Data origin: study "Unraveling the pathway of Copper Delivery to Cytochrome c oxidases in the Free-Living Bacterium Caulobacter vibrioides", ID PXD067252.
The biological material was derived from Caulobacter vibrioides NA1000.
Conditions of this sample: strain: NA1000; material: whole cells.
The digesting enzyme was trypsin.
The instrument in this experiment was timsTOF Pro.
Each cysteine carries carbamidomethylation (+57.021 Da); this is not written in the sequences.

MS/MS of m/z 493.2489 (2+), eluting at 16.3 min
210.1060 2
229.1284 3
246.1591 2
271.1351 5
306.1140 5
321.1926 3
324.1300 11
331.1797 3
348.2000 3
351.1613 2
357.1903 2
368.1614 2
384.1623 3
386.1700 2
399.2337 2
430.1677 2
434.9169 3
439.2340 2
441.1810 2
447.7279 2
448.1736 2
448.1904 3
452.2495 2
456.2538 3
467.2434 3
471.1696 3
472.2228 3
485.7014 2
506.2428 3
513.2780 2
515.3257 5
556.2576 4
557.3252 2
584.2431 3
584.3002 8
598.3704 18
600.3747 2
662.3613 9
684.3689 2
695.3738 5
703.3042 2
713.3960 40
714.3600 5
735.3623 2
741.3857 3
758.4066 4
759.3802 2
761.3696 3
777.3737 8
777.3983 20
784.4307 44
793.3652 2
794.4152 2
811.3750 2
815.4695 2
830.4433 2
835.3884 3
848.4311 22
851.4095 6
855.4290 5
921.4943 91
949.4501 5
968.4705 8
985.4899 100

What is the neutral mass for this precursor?
By the relation M = (m/z − 1.00728) × 2, M is 984.483 Da.

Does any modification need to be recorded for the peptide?
The answer is yes: oxidation on M4.

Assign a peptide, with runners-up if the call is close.
HADM[+15.9949]LINR
P(correct): 0.99

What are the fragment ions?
{"y4": 515.3257, "y5": 662.3613, "y6": 777.3983, "y7": 848.4311, "b3": 324.1300, "b4": 471.1696, "b5": 584.2431, "b7": 811.3750, "y5-CH4SO": 598.3704, "y6-CH4SO": 713.3960, "y6-H2O": 759.3802, "y7-CH4SO": 784.4307, "b3-H2O": 306.1140, "b7-H2O": 793.3652, "a5": 556.2576, "p": 985.4899}

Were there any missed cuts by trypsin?
Count: 0.

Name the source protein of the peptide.
Bacterioferritin (CCNA_03371, A0A0H3CC54), residues 54 to 61.